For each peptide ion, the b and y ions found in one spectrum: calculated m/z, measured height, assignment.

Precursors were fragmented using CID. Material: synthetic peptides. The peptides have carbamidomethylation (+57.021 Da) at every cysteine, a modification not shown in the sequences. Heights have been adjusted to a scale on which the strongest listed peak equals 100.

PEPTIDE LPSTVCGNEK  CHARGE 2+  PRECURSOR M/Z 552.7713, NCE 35
211.144 = 6 [b2]
276.155 = 1 [y2]
298.176 = 2 [b3]
304.129 = 1 [y5++]
353.663 = 2 [y6++]
390.198 = 1 [y3]
399.224 = 2 [b4]
404.187 = 1 [y7++]
447.220 = 9 [y4]
447.703 = 9 [y8++]
496.229 = 100 [y9++]
498.292 = 4 [b5]
607.250 = 23 [y5]
658.323 = 2 [b6]
706.319 = 13 [y6]
715.344 = 1 [b7]
807.367 = 12 [y7]
829.387 = 1 [b8]
894.399 = 35 [y8]
958.430 = 2 [b9]
991.451 = 7 [y9]

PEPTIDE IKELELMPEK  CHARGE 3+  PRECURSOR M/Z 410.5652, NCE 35
147.113 = 2 [y1]
186.118 = 1 [b3++]
187.108 = 6 [y3++]
242.186 = 2 [b2]
252.628 = 7 [y4++]
276.155 = 1 [y2]
307.181 = 15 [b5++]
309.170 = 13 [y5++]
363.723 = 19 [b6++]
371.229 = 3 [b3]
373.208 = 100 [y3]
429.244 = 17 [b7++]
430.233 = 1 [y7++]
484.313 = 3 [b4]
494.755 = 1 [y8++]
504.249 = 26 [y4]
542.291 = 2 [b9++]
558.802 = 11 [y9++]
613.356 = 15 [b5]
617.333 = 18 [y5]
726.440 = 19 [b6]
746.375 = 1 [y6]
857.480 = 3 [b7]
859.459 = 1 [y7]
988.502 = 1 [y8]

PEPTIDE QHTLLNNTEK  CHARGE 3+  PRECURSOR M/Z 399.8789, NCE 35
147.113 = 5 [y1]
184.090 = 1 [b3++]
189.105 = 1 [y3++]
240.632 = 11 [b4++]
246.127 = 5 [y4++]
266.125 = 2 [b2]
276.155 = 5 [y2]
297.174 = 50 [b5++]
303.148 = 52 [y5++]
354.195 = 30 [b6++]
359.690 = 33 [y6++]
367.172 = 13 [b3]
377.203 = 20 [y3]
411.217 = 6 [b7++]
416.232 = 3 [y7++]
461.741 = 6 [b8++]
466.756 = 2 [y8++]
480.257 = 69 [b4]
491.246 = 42 [y4]
526.262 = 8 [b9++]
535.285 = 7 [y9++]
593.341 = 27 [b5]
605.289 = 100 [y5]
707.383 = 4 [b6]
718.373 = 13 [y6]
821.426 = 1 [b7]
932.505 = 1 [y8]

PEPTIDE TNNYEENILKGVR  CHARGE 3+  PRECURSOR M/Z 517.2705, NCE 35
166.108 = 1 [y3++]
175.119 = 2 [y1]
216.098 = 15 [b2]
230.156 = 1 [y4++]
274.187 = 1 [y2]
286.698 = 2 [y5++]
330.141 = 2 [b3]
331.209 = 5 [y3]
343.240 = 2 [y6++]
400.261 = 6 [y7++]
459.304 = 3 [y4]
464.782 = 16 [y8++]
493.204 = 7 [b4]
529.304 = 27 [y9++]
572.388 = 4 [y5]
610.835 = 44 [y10++]
622.247 = 2 [b5]
638.812 = 1 [b11++]
667.857 = 100 [y11++]
688.346 = 1 [b12++]
724.878 = 8 [y12++]
751.289 = 2 [b6]
799.515 = 1 [y7]
865.332 = 1 [b7]
928.557 = 1 [y8]
978.416 = 1 [b8]
1057.600 = 1 [y9]
1091.500 = 1 [b9]

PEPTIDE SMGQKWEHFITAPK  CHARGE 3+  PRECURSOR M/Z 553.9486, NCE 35
219.080 = 5 [b2]
244.166 = 8 [y2]
266.631 = 1 [b5++]
276.101 = 1 [b3]
315.203 = 2 [y3]
338.705 = 1 [y6++]
359.671 = 1 [b6++]
404.160 = 2 [b4]
407.235 = 11 [y7++]
416.250 = 6 [y4]
424.192 = 1 [b7++]
471.756 = 1 [y8++]
492.721 = 16 [b8++]
529.334 = 16 [y5]
532.255 = 3 [b5]
564.795 = 2 [y9++]
566.256 = 5 [b9++]
622.798 = 5 [b10++]
628.843 = 13 [y10++]
673.322 = 4 [b11++]
676.403 = 20 [y6]
692.872 = 2 [y11++]
708.840 = 17 [b12++]
718.334 = 2 [b6]
721.383 = 100 [y12++]
757.366 = 3 [b13++]
786.903 = 3 [y13++]
813.462 = 5 [y7]
847.377 = 5 [b7]
942.504 = 2 [y8]
984.436 = 2 [b8]
1128.584 = 3 [y9]
1131.504 = 1 [b9]
1244.588 = 1 [b10]
1256.679 = 1 [y10]
1345.636 = 1 [b11]
1416.673 = 1 [b12]

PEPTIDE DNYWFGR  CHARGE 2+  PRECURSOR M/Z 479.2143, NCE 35
175.119 = 2 [y1]
230.077 = 40 [b2]
232.140 = 21 [y2]
283.148 = 1 [y4++]
364.679 = 27 [y5++]
379.209 = 92 [y3]
393.140 = 37 [b3]
421.701 = 4 [y6++]
565.288 = 100 [y4]
579.220 = 20 [b4]
726.288 = 8 [b5]
728.352 = 64 [y5]
783.310 = 1 [b6]
842.394 = 1 [y6]

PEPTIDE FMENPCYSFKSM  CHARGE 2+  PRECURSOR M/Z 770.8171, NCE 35
237.090 = 8 [y2]
279.116 = 13 [b2]
365.185 = 42 [y3]
408.159 = 13 [b3]
510.220 = 14 [y8++]
512.254 = 16 [y4]
522.202 = 30 [b4]
567.241 = 11 [y9++]
599.286 = 26 [y5]
619.254 = 14 [b5]
631.763 = 19 [y10++]
652.776 = 15 [b10++]
696.292 = 76 [b11++]
697.283 = 47 [y11++]
762.349 = 84 [y6]
779.285 = 8 [b6]
922.380 = 10 [y7]
942.348 = 15 [b7]
1019.432 = 100 [y8]
1029.380 = 16 [b8]
1133.475 = 38 [y9]
1176.449 = 75 [b9]
1262.518 = 33 [y10]
1304.544 = 24 [b10]
1391.576 = 2 [b11]
1393.558 = 3 [y11]

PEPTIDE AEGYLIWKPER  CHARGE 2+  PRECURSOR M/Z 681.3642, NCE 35
201.087 = 1 [b2]
258.108 = 6 [b3]
304.162 = 2 [y2]
358.198 = 2 [y5++]
401.214 = 45 [y3]
414.740 = 3 [y6++]
421.172 = 5 [b4]
471.282 = 10 [y7++]
481.261 = 1 [b8++]
529.309 = 45 [y4]
534.256 = 14 [b5]
552.814 = 8 [y8++]
581.324 = 61 [y9++]
594.308 = 1 [b10++]
645.846 = 7 [y10++]
647.340 = 17 [b6]
715.389 = 100 [y5]
828.473 = 57 [y6]
833.419 = 15 [b7]
941.557 = 28 [y7]
961.514 = 4 [b8]
1058.567 = 1 [b9]
1104.620 = 1 [y8]
1161.641 = 7 [y9]
1187.609 = 7 [b10]
1290.684 = 1 [y10]

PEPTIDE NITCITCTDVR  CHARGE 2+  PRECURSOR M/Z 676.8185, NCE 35
228.134 = 15 [b2]
274.187 = 15 [y2]
325.650 = 1 [y5++]
329.182 = 7 [b3]
376.174 = 1 [y6++]
389.214 = 7 [y3]
489.213 = 8 [b4]
490.262 = 13 [y4]
512.731 = 4 [y8++]
563.255 = 87 [y9++]
602.297 = 27 [b5]
619.797 = 7 [y10++]
650.293 = 32 [y5]
703.344 = 13 [b6]
751.340 = 84 [y6]
863.375 = 6 [b7]
864.424 = 37 [y7]
964.423 = 4 [b8]
1024.455 = 47 [y8]
1079.450 = 13 [b9]
1125.503 = 100 [y9]
1178.518 = 8 [b10]
1238.587 = 1 [y10]

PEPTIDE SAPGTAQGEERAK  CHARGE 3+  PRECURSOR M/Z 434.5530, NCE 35
147.113 = 1 [y1]
159.076 = 5 [b2]
187.629 = 1 [y3++]
218.150 = 1 [y2]
252.150 = 1 [y4++]
256.129 = 1 [b3]
313.151 = 1 [b4]
345.182 = 1 [y6++]
374.251 = 1 [y3]
409.212 = 1 [y7++]
414.198 = 2 [b5]
444.730 = 1 [y8++]
485.235 = 1 [b6]
495.254 = 1 [y9++]
503.294 = 1 [y4]
523.765 = 1 [y10++]
572.291 = 100 [y11++]
578.273 = 1 [b12++]
607.810 = 1 [y12++]
613.294 = 1 [b7]
632.336 = 1 [y5]
689.358 = 1 [y6]
928.401 = 1 [b10]

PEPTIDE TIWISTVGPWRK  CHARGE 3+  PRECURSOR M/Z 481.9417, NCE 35
147.113 = 1 [y1]
152.111 = 1 [y2++]
215.139 = 6 [b2]
245.150 = 1 [y3++]
293.677 = 1 [y4++]
303.214 = 1 [y2]
322.187 = 1 [y5++]
401.218 = 1 [b3]
422.245 = 1 [y7++]
465.761 = 2 [y8++]
489.293 = 1 [y3]
514.302 = 1 [b4]
522.303 = 4 [y9++]
586.346 = 1 [y4]
601.334 = 1 [b5]
615.343 = 100 [y10++]
643.367 = 1 [y5]
671.885 = 1 [y11++]
702.382 = 1 [b6]
742.436 = 1 [y6]
843.484 = 1 [y7]
858.472 = 1 [b8]
930.516 = 1 [y8]